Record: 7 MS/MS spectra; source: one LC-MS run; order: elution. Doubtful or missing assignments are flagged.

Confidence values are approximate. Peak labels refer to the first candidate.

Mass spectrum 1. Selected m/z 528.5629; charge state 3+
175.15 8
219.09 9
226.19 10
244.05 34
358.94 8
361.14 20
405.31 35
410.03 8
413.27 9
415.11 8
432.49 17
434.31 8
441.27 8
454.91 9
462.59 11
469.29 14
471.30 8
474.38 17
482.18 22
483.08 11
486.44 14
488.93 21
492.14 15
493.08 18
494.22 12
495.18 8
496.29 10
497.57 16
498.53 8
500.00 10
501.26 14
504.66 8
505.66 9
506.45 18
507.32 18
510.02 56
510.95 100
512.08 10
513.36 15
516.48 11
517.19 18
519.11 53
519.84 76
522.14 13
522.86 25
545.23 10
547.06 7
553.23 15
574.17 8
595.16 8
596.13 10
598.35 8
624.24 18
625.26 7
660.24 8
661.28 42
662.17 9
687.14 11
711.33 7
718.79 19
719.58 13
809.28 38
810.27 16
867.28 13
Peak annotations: {"y1": 175.15, "y3": 361.14, "b6²⁺": 405.31, "b7²⁺": 462.59, "y4": 474.38, "y6": 660.24, "y11²⁺": 661.28, "y12²⁺": 718.79, "b6": 809.28, "b6 iso1": 810.27}
Candidate sequences:
1. FDNM[Oxidation]REDEGLADR - 99%
Precursor error: -0.8 ppm; Cleavages seen: 7 of 12; Species: Escherichia coli

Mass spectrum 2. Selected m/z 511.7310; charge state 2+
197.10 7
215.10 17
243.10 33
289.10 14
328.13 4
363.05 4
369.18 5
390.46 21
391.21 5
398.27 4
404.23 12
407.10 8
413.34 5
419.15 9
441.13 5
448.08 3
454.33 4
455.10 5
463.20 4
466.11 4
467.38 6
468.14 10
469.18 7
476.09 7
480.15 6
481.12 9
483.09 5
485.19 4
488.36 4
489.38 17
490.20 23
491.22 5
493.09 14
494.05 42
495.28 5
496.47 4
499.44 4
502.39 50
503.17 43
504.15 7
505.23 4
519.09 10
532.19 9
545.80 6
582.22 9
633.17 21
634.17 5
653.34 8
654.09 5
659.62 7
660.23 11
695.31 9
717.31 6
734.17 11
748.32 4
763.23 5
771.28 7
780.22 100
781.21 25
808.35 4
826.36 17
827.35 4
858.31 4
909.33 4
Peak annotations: {"a2": 215.10, "b2": 243.10, "y2": 289.10, "y3": 404.23, "p-H2O²⁺": 502.39, "y4": 519.09, "y5": 633.17, "y5 iso1": 634.17, "b6-NH3": 717.31, "b6": 734.17, "y6-NH3": 763.23, "y6": 780.22, "y6 iso1": 781.21, "y7": 909.33}
Candidate sequences:
1. LEFNN[Deamidated]DNR - 70%
2. LEFN[Deamidated]NDNR - 30%
Species: Escherichia coli

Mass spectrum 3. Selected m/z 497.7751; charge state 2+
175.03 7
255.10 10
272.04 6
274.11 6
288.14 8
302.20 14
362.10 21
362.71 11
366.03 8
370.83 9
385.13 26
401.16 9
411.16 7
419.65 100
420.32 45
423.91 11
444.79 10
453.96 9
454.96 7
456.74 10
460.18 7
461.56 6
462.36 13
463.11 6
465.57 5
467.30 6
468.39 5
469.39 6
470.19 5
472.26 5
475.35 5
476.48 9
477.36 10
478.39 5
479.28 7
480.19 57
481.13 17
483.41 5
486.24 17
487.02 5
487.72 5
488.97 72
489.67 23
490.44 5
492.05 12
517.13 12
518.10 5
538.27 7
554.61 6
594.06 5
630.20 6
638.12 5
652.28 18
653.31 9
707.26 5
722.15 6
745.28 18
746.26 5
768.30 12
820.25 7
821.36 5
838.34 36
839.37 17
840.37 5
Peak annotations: {"y1": 175.03, "b3-NH3": 255.10, "b3": 272.04, "y2": 288.14, "y6²⁺": 362.10, "y3": 401.16, "y7²⁺": 419.65, "p-H2O²⁺": 488.97, "y4": 538.27, "b6": 594.06, "y5": 652.28, "y5 iso1": 653.31, "b7": 707.26, "y7": 838.34, "y7 iso1": 839.37}
Candidate sequences:
1. GVN[Deamidated]ANHIIR - 95%
Precursor error: +0.1 ppm; Cleavages seen: 7 of 8; Species: Escherichia coli

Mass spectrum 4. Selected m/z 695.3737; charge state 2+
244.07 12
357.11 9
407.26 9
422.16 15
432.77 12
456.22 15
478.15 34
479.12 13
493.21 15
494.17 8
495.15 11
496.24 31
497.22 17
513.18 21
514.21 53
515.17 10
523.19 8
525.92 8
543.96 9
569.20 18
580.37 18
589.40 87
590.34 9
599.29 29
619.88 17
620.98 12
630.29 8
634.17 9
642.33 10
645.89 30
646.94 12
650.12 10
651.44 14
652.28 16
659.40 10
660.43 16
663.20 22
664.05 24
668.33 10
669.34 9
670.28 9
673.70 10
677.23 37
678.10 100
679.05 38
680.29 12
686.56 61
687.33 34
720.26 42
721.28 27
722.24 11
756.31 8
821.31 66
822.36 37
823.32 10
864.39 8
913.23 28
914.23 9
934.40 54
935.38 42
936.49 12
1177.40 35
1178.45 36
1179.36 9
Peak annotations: {"y4": 422.16, "b4": 456.22, "y5": 493.21, "b5": 569.20, "y12²⁺": 589.40, "a6": 642.33, "y13²⁺": 645.89, "b6-H2O": 652.28, "y7": 663.20, "b6": 670.28, "p-H2O²⁺": 686.56, "y8": 720.26, "a8": 756.31, "y9": 821.31, "y9 iso1": 822.36, "y10": 934.40, "y12": 1177.40}
Candidate sequences:
1. VIN[Deamidated]QLTGGLAGM[Oxidation]AK - 70%
2. VINQ[Deamidated]LTGGLAGM[Oxidation]AK - 25%
Species: Escherichia coli

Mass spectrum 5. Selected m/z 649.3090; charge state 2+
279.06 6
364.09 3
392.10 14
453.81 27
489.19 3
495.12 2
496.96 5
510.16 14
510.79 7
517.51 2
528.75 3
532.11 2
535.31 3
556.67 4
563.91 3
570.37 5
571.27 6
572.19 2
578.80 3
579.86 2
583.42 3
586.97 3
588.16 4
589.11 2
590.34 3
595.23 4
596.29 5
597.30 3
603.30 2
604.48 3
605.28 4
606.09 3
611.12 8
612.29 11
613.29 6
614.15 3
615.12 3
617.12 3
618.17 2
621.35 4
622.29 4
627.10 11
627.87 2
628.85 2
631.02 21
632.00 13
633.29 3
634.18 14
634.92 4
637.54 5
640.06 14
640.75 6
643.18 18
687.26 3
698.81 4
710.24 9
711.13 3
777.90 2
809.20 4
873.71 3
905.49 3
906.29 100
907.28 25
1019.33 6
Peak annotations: {"b2": 279.06, "a3": 364.09, "b3": 392.10, "y8²⁺": 453.81, "b4": 489.19, "y9²⁺": 510.16, "b5": 588.16, "y5": 611.12, "p-H2O²⁺": 640.06, "b6": 687.26, "y6": 710.24, "y6 iso1": 711.13, "y7": 809.20, "y8": 906.29, "y8 iso1": 907.28, "y9": 1019.33}
Candidate sequences:
1. YDIPVVM[Dioxidation]DSAR - 85%
Precursor error: +1.1 ppm; Cleavages seen: 5 of 10; Species: Escherichia coli

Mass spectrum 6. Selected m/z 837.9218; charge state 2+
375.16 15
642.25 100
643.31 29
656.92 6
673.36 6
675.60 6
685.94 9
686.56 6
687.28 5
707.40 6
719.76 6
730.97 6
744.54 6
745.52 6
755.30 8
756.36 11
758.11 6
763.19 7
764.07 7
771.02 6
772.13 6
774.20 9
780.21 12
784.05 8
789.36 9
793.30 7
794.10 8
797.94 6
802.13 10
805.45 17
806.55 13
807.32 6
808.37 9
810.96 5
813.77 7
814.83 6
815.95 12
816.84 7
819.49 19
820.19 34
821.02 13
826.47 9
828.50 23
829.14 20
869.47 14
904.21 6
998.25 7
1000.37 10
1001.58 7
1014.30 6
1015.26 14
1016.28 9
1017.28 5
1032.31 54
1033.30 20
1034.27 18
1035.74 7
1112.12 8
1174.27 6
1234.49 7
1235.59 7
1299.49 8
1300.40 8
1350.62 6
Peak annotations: {"y3": 375.16, "y6": 642.25, "y6 iso1": 643.31, "y7": 755.30, "p-H2O²⁺": 828.50, "y8": 869.47, "y9": 1000.37, "b9-H2O": 1014.30, "b9-NH3": 1015.26, "b9-NH3 iso1": 1016.28, "b9": 1032.31, "b9 iso1": 1033.30, "y11": 1234.49, "b12": 1299.49}
Candidate sequences:
1. DPLNSM[Oxidation]MNIPAVLSR picked at isotope +1 - 55%
2. DPLNSMM[Oxidation]NIPAVLSR picked at isotope +1 - 45%
Species: Escherichia coli

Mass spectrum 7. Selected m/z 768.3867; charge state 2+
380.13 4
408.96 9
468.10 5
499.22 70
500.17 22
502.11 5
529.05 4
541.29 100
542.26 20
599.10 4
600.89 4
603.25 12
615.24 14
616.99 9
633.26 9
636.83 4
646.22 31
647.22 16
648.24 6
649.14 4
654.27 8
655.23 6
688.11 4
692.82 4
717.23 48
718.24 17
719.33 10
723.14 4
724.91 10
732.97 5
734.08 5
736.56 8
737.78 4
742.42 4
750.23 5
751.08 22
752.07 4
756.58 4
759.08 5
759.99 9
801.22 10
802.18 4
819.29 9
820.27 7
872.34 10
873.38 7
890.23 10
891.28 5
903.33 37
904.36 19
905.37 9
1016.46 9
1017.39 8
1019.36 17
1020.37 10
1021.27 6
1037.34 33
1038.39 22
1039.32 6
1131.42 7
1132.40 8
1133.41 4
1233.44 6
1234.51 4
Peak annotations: {"y4": 499.22, "y4 iso1": 500.17, "b5-H2O": 502.11, "b6-H2O": 615.24, "b6": 633.26, "y5": 646.22, "y5 iso1": 647.22, "y6": 717.23, "y6 iso1": 718.24, "b7-H2O": 801.22, "b7-H2O iso1": 802.18, "b7": 819.29, "b8-H2O": 872.34, "b8-H2O iso1": 873.38, "b8": 890.23, "b8 iso1": 891.28, "y7": 903.33, "y7 iso1": 904.36, "y8": 1016.46, "b9-H2O": 1019.36, "b9-H2O iso1": 1020.37, "b9": 1037.34, "b9 iso1": 1038.39, "y9": 1131.42, "b11": 1233.44, "b11 iso1": 1234.51}
Candidate sequences:
1. GFSIDLWAM[Oxidation]PVQR - 99%
Precursor error: -0.9 ppm; Cleavages seen: 7 of 12; Species: Escherichia coli

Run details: The origin of the sample is Escherichia coli. The study asks how formylation or acetylation of initiator methionines affects their oxidation and their enzymatic reduction by methionine sulfoxide reductases. These two runs appear to be in vitro assays of a formylated MobB N-terminal substrate reduced by MsrA or by MsrB. Conditions of this sample: method: C18 nanoLC, Orbitrap Fusion Lumos, positive mode, DDA CID. Proteins were digested with trypsin. For these spectra the fragmentation method was CID. Fragment m/z values are accurate only to about 0.5.